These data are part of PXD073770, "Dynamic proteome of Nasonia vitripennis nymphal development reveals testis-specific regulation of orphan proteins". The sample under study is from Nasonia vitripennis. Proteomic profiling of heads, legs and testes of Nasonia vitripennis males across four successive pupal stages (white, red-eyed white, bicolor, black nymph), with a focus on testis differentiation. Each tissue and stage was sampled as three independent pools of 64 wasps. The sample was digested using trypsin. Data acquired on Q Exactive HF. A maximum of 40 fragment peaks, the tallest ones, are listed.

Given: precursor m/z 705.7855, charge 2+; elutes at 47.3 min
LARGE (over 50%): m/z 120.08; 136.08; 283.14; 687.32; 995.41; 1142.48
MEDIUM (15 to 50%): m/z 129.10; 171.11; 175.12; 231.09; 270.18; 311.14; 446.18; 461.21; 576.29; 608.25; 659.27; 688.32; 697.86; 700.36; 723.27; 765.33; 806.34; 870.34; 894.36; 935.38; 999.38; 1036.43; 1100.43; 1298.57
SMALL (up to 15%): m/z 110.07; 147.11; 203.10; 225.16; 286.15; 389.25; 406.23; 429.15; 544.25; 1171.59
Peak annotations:
m/z 175.12: y1 +R
m/z 461.21: y4 +GND
m/z 608.25: y5 +M[+15.9949]
m/z 723.27: y6 +D
m/z 870.34: y7 +F
m/z 999.38: y8 +E
m/z 1100.43: y9 +T
m/z 311.14: b2 +FY
m/z 544.25: y5-CH4SO
m/z 659.27: y6-CH4SO
m/z 806.34: y7-CH4SO
m/z 935.38: y8-CH4SO
m/z 1036.43: y9-CH4SO
m/z 283.14: a2
m/z 120.08: imm F
m/z 136.08: imm Y
Proposed peptides:
1. FYTEFDM[+15.9949]GNDR [high]
Mods: oxidation on M7; Chemical formula: C61H83N15O22S; Monoisotopic mass: 1409.5558 Da; Precursor mass error: +0.5 ppm; Share of listed intensity explained: 51%; Cleavages seen: 7 of 10; Order not shown by the fragments: F1-Y2, G8-D10
Looks chimeric with: IGVFTEDEDTTGK, charge 2, m/z 706.33; its peaks: y1 147.11, b2 171.11, b3 270.18, y4 406.23, y7 765.33, y8 894.36, y9 995.41, y10 1142.48, y12 1298.57